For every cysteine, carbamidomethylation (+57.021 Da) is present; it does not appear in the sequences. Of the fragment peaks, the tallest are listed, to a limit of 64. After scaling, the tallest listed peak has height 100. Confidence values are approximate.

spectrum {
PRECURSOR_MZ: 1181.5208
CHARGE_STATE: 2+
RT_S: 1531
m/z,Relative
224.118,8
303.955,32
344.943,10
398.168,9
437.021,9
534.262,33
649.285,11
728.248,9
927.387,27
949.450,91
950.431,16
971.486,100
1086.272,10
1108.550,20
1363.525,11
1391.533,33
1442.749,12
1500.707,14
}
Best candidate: SDFDPGQDTYQHPPKDSSGQR, probable
Theoretical neutral mass: 2361.0258 Da
Bond coverage: 6 of 20
Protein match: Aconitate hydratase, mitochondrial (Aco2, Q99KI0)
Residues: 535-555
Taxon: Mus musculus
Precursor neutral mass: 2361.027 Da
Identified fragments: y9 971.49; y17(2+) 949.45; y5 534.26; b12 1391.53; y10 1108.55; y13 1500.71; y6 649.29; DPGQ internal 398.17

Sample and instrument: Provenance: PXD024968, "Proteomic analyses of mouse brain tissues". Origin (species): Mus musculus. Enzymatic digestion was performed using trypsin. Recorded with HCD fragmentation (instrument: Q Exactive HF).